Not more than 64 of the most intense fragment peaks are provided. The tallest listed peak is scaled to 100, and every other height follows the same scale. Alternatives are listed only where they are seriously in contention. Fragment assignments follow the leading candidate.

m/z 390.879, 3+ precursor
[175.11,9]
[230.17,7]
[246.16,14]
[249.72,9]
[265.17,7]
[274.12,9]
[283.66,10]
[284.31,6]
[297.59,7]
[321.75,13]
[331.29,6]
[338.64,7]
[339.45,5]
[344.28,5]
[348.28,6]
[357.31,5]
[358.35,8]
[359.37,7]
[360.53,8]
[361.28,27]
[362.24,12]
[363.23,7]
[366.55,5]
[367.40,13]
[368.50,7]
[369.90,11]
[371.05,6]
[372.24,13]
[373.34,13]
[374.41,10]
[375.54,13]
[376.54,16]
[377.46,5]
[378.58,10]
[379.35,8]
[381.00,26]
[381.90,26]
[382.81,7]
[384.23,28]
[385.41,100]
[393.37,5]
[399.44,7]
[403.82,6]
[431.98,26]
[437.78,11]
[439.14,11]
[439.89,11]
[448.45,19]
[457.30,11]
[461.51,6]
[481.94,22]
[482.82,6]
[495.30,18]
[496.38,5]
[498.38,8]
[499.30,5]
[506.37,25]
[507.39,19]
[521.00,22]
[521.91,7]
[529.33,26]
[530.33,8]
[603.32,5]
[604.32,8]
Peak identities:
175.11: y1
265.17: y4^2+
321.75: b3^2+
358.35: b1
495.30: b2
496.38: b2 isotope
529.33: y4
530.33: y4 isotope
Plausible peptides:
- (tmt)-QHFPQER (prob. 0.90)
PTMs: a TMT 6/10/11-plex tag on the N-terminus | Monoisotopic mass: 1169.6144 Da | Share of listed intensity explained: 12% | Organism: Synechococcus elongatus | Order not shown by the fragments: P4-E6

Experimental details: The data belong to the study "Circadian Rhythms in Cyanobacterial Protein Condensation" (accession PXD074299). Organism: Synechococcus elongatus PCC 7942 = FACHB-805. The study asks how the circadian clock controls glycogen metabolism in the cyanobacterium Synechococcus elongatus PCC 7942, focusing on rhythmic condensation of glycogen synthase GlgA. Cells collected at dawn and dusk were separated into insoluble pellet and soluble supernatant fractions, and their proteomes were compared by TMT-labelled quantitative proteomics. Pellet and supernatant proteins chloroform-methanol extracted, trypsin digested, TMT labelled and fractionated; nano C18 Reprosil column, 180 min ACN gradient, Orbitrap Fusion Lumos DDA top20 HCD. Sample details: strain: PCC 7942; time: dawn; extract: soluble supernatant fraction. Digestion enzyme: trypsin. Instrument = Orbitrap Fusion Lumos; fragmentation = CID. The fragment scans are low resolution (about ±0.5 m/z).